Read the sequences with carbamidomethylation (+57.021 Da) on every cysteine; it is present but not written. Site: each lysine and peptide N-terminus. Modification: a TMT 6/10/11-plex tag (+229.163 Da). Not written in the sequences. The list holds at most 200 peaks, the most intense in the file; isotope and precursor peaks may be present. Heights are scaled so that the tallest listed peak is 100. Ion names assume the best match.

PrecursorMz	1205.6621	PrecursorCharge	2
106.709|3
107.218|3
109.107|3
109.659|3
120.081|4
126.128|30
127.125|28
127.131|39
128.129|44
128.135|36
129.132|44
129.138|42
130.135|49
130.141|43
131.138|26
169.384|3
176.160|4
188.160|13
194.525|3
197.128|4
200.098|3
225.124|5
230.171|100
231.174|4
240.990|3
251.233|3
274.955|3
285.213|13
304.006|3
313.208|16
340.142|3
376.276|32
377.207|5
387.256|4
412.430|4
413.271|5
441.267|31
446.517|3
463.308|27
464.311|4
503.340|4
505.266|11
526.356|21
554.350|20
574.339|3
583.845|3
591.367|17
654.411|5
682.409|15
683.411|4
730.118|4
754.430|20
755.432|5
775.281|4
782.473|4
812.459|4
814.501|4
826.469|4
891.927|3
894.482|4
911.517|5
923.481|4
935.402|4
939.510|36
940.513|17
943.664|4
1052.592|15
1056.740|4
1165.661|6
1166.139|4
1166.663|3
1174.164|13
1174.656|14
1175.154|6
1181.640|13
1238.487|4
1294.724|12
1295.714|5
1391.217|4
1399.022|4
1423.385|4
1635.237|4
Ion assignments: cleaved tag at 230.171, tag reporter at 130.135, tag reporter at 128.129, tag reporter at 129.132, tag reporter at 130.141, tag reporter at 129.138, tag reporter at 127.131, y6 at 939.510, tag reporter at 128.135, y1 at 376.276, b2-64 at 441.267, tag reporter at 126.128, tag reporter at 127.125, y2 at 463.308, tag reporter at 131.138, y4 at 754.430, b3-64 at 554.350, y6+i at 940.513, y3 at 591.367, y7 at 1052.592, b4-64 at 682.409, b8-64 at 1181.640, y9 at 1294.724, b2 at 505.266, y4+i at 755.432, b1 at 377.207, y2+i at 464.311, b4-64+i at 683.411, cleaved tag+i at 231.174, y3-17 at 574.339
What it could be: {"M[+15.9949]QLQQELELLNAYQSK": "high, 99%"}
PTMs: oxidation on M1 | Elemental formula: C100[13C]8H178N24[15N]2O33S | Error: +4.9 ppm | Share of listed intensity explained: 75% | Backbone bonds with an ion: 9 of 15 | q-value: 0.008 | Source protein: Serine/threonine-protein kinase TAO1 (Taok1, Q5F2E8) | Species: Mus musculus | Measured neutral mass: 2409.310 Da | Stretches of unproven order: L3-L7, E8-L9, N11-A12

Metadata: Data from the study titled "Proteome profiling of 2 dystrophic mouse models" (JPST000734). The specimen is from Mus musculus. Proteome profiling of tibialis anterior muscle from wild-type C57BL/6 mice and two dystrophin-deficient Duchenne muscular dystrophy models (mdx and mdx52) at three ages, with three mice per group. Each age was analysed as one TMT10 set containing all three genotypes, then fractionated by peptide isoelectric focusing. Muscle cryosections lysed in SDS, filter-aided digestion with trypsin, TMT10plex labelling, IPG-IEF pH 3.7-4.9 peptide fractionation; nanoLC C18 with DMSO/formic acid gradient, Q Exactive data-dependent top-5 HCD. Recorded for this sample: strain: C57BL/6 background; material: tibialis anterior muscle; health: mixed: healthy and Duchenne muscular dystrophy models; time: 80 weeks of age; multiplexed genotypes: wild type, mdx, mdx52 (3 mice each); fraction: IEF fraction 56. Protein cleavage by trypsin. The peptide ions were fragmented by HCD; the mass spectrometer was Q Exactive.